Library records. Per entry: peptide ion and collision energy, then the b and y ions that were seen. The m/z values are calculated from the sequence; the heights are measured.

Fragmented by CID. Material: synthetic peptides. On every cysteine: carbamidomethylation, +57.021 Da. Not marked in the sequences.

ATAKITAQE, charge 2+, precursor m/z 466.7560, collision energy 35
148.060   26.25% y1
173.092   12.50% b2
244.129   1.25% b3
276.119   13.75% y2
329.200   2.50% b7++
347.156   31.25% y3
372.224   8.75% b4
380.714   3.75% y7++
393.229   43.75% b8++
431.237   10.00% y8++
448.204   23.75% y4
485.308   17.50% b5
561.288   7.50% y5
586.356   41.26% b6
657.393   31.25% b7
689.383   5.00% y6
760.420   32.50% y7
785.452   100.00% b8

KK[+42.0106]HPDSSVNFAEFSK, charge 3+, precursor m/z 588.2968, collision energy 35
234.145   7.00% y2
299.208   6.00% b2
324.677   31.01% b5++
364.684   2.00% y6++
368.193   10.00% b6++
381.213   13.00% y3
411.709   18.99% b7++
421.706   4.00% y7++
436.267   64.01% b3
461.243   56.98% b8++
471.240   4.00% y8++
510.256   18.99% y4
514.756   2.00% y9++
518.265   37.99% b9++
558.272   2.00% y10++
581.293   39.99% y5
627.317   13.00% b11++
648.346   6.00% b5
664.312   97.02% y12++
691.839   18.99% b12++
728.361   39.99% y6
732.841   5.00% y13++
735.378   4.00% b6
765.373   10.00% b13++
808.889   16.00% b14++
817.894   9.00% y14++
822.410   7.00% b7
842.404   100.00% y7
921.479   10.00% b8
941.473   12.00% y8
1028.505   10.00% y9
1035.522   2.00% b9
1115.537   18.01% y10
1230.564   2.00% y11

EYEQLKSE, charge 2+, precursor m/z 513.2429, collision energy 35
148.060   2.00% y1
235.092   36.01% y2
293.113   5.00% b2
363.187   100.00% y3
367.190   6.00% y6++
396.200   1.00% b6++
422.156   6.00% b3
448.722   4.00% y7++
476.271   37.99% y4
550.214   2.00% b4
604.330   14.00% y5
663.298   10.00% b5
733.373   13.00% y6
791.393   11.00% b6
878.425   4.00% b7

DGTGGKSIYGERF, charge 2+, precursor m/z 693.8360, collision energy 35
322.187   5.00% y2
388.146   2.00% b5
451.230   1.00% y3
500.267   4.00% y8++
508.251   13.00% y4
516.241   5.00% b6
528.777   3.00% y9++
557.288   13.00% y10++
603.273   5.00% b7
607.812   12.00% y11++
611.297   15.00% b12++
636.323   100.00% y12++
671.315   26.00% y5
716.357   4.00% b8
784.399   12.00% y6
871.431   38.99% y7
879.421   3.00% b9
999.526   4.00% y8
1056.547   4.00% y9
1065.485   3.00% b11
1113.569   4.00% y10

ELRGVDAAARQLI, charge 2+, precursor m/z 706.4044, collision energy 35
399.235   5.00% b3
456.257   3.00% b4
520.286   15.00% b10++
529.346   4.00% y4
555.325   3.00% b5
584.315   7.00% b11++
585.341   13.00% y11++
600.383   3.00% y5
640.857   15.00% b12++
641.883   75.00% y12++
670.352   75.00% b6
671.420   22.00% y6
741.389   3.00% b7
742.457   100.00% y7
812.426   5.00% b8
857.484   9.00% y8
883.463   5.00% b9
956.552   2.00% y9
1013.574   16.00% y10
1039.564   1.00% b10

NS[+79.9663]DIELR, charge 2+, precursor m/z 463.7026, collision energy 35
175.119   26.00% y1
265.668   3.00% y4++
282.049   22.00% b2
288.203   93.02% y2
323.182   1.00% y5++
397.076   60.01% b3
406.681   32.01% y6++
417.246   100.00% y3
510.160   31.01% b4
530.330   37.01% y4
639.202   22.00% b5
645.357   42.99% y5
752.286   10.00% b6
812.355   7.00% y6